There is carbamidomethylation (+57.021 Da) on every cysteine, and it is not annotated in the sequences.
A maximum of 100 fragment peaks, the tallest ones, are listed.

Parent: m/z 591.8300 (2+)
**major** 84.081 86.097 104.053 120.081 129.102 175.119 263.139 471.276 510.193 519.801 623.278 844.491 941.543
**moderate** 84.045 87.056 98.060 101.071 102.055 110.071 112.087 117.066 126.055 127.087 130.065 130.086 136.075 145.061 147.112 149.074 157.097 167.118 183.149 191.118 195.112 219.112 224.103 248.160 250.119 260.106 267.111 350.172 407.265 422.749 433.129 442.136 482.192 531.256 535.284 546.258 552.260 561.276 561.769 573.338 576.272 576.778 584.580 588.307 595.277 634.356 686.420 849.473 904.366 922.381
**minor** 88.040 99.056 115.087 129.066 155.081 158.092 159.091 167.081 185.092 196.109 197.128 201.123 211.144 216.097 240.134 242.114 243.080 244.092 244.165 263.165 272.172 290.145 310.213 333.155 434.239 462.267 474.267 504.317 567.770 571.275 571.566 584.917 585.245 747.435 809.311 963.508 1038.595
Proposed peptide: GSPPPLVTWTK (confidence 0.99)
Modifications: none; Molecular formula: C56H87N13O15; Theoretical neutral mass: 1181.6445 Da; Error: +0.8 ppm; From protein: Hemicentin-2 (HMCN2, Q8NDA2); Residues: 1099-1109; Taxon: Homo sapiens; Order taken from the database: G1-S2
Annotated peaks: 147.112 -> y1, 248.160 -> y2, 434.239 -> y3, 535.284 -> y4, 634.356 -> y5, 747.435 -> y6, 844.491 -> y7, 422.749 -> y7(2+), 941.543 -> y8, 471.276 -> y8(2+), 1038.595 -> y9, 519.801 -> y9(2+), 145.061 -> b2, 242.114 -> b3, 129.102 -> y1-H2O, 130.086 -> y1-NH3, 462.267 -> y8-H2O(2+), 224.103 -> b3-H2O, 117.066 -> a2, 310.213 -> internal PLV, 407.265 -> internal PPLV, 504.317 -> internal PPPLV, 84.081 -> immonium K-NH3, 86.097 -> immonium L/I, 159.091 -> immonium W

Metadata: In terms of species, the sample is from Homo sapiens. Conditions of this sample: material: saphenous vein tissue; clinical group: varicose vein; extract: 4 M guanidine hydrochloride extract. Proteins were subjected to digestion with trypsin. Fragmentation was done with HCD.